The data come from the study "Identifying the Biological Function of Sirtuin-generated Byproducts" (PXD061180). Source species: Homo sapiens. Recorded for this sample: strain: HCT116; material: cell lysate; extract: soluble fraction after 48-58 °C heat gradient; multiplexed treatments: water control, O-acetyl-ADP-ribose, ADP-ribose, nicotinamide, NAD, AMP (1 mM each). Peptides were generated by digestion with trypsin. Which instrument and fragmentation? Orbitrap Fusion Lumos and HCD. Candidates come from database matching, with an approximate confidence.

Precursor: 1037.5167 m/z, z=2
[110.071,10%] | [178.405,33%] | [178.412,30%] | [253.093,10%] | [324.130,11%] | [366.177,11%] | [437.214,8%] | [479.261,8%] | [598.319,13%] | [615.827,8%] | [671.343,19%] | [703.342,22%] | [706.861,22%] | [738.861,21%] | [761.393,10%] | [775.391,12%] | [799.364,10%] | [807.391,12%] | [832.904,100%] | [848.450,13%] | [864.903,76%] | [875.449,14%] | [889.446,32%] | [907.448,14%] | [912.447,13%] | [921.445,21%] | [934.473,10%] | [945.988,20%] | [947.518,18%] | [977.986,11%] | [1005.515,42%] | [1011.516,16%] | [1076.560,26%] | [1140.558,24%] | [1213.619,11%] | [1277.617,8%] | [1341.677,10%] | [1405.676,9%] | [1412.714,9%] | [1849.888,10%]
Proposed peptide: [TMTpro]-SM[Oxidation]EMLVEHQAHDILT
Estimated confidence: 0.50
Not ruled out: [TMTpro]-SMEM[Oxidation]LVEHQAHDILT (0.45)
Ions assigned under the best match:
  110.07 imm H
  253.09 internal HD
  324.13 internal AHD
  366.18 internal VEH
  437.21 internal AHDI
  479.26 internal LVEH
  598.32 y(5)
  703.34 b(9)²⁺
  738.86 b(10)²⁺
  799.36 b(4)
  807.39 b(11)²⁺
  848.45 b(5)-CH4SO
  864.90 b(12)²⁺
  912.45 b(5)
  921.45 b(13)²⁺
  934.47 y(8)
  947.52 b(6)-CH4SO
  977.99 b(14)²⁺
  1005.52 precursor-CH4SO²⁺
  1011.52 b(6)
  1076.56 b(7)-CH4SO
  1140.56 b(7)
  1213.62 b(8)-CH4SO
  1277.62 b(8)
  1341.68 b(9)-CH4SO
  1405.68 b(9)
  1412.71 b(10)-CH4SO